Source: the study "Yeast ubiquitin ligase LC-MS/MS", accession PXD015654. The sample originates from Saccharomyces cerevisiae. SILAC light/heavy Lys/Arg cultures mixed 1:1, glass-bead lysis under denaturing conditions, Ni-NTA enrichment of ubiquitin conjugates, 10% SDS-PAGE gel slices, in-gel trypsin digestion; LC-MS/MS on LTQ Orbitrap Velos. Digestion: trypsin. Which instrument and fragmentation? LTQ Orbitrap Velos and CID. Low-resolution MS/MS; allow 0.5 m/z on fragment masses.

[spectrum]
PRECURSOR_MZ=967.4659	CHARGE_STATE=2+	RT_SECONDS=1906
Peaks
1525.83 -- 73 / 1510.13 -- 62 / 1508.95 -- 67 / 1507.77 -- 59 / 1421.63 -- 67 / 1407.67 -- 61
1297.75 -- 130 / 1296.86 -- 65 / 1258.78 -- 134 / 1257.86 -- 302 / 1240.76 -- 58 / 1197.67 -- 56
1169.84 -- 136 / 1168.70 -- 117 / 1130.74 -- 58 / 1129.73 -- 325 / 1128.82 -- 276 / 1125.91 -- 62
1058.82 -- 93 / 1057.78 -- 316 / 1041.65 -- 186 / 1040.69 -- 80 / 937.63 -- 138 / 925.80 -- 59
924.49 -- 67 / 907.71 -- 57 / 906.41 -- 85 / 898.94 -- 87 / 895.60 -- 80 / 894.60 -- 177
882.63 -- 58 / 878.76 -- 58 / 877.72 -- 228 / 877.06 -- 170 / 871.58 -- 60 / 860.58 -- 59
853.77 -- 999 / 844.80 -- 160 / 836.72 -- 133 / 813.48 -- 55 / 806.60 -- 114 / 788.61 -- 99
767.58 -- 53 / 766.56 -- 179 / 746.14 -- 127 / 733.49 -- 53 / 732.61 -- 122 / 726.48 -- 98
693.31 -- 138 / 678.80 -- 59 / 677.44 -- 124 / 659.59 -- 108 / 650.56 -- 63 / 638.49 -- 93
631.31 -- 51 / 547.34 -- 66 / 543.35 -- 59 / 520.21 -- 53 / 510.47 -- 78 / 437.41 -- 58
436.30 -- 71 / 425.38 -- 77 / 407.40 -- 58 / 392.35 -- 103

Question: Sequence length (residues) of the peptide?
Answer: 16 residues.

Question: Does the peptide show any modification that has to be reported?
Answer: Yes, list a heavy SILAC label on K16.

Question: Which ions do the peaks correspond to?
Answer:
ion	m/z
y4	510.47
y5 +Q	638.49
y6 +Q	766.56
y7 +Q	894.60
y8 +Y	1057.78
y9 +A	1128.82
y10 +E	1257.86
y14^2	853.77
b6	677.44
b7 +E	806.60
b9 +AY	1040.69
b10 +Q	1168.70
b11 +Q	1296.86
b13 +QT	1525.83
y3-NH3	392.35
y10-NH3	1240.76
y14-H2O^2	844.80
b6-H2O	659.59
b7-H2O	788.61
b12-NH3	1407.67
b13-NH3	1508.95
b8 or y7-NH3	877.72
y6 M+1	767.58
y7 M+1	895.60
y8 M+1	1058.82
y10 M+1	1258.78
b13-NH3 M+1	1510.13

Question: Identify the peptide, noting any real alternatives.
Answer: LDPTSYEAYQQQTQQK[+6.0201] (0.99)

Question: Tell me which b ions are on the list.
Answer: b6, b7, b9, b10, b11 and b13.

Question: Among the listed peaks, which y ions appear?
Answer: y4, y5, y6, y7, y8, y9, y10 and y14.